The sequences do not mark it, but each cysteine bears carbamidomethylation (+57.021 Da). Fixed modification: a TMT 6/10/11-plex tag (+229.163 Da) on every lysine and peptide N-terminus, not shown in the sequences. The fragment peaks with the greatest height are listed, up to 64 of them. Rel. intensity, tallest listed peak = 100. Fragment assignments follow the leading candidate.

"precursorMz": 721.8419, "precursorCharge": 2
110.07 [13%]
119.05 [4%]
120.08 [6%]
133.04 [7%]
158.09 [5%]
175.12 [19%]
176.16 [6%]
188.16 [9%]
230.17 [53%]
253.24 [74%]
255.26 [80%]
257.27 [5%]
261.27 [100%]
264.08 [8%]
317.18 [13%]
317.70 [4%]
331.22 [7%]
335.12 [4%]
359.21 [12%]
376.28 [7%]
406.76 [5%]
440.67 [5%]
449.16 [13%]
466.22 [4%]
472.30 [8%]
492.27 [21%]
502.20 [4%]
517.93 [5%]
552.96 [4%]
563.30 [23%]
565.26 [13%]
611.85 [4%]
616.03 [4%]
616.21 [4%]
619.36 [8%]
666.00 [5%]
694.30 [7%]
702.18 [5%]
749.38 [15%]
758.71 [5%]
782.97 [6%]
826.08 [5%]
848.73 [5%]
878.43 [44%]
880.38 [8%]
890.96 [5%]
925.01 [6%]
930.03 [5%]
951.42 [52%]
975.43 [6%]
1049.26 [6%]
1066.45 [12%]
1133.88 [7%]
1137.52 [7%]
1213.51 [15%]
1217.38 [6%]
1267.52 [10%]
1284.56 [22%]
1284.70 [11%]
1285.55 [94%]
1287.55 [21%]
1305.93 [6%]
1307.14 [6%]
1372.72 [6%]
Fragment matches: 175.12 is y1 +R | 565.26 is y4 +VCM | 694.30 is y5 +E | 880.38 is y6 +W | 951.42 is y7 +A | 1066.45 is y8 +D | 492.27 is b2 +FD | 563.30 is b3 +A | 749.38 is b4 +W | 878.43 is b5 +E | 1137.52 is b7 +VC | 158.09 is y1-NH3 | 449.16 is y3-NH3 | 502.20 is int. DAWE | 120.08 is imm. F | 133.04 is imm. C(cam) | 230.17 is whole tag
ID: FDAWEVCMR (confidence 99%)
Mods: only the fixed ones
Formula: C61[13C]4H96N15[15N]O17S2
Error: +0.5 ppm
Explained intensity: 32%
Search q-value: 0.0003
Precursor neutral mass: 1441.669 Da
Residues the ladder does not order: V6-C7

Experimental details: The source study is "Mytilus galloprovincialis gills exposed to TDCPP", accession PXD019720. Taxon: Mytilus galloprovincialis. Peptides were generated by digestion with trypsin. Source instrument: LTQ Orbitrap Elite.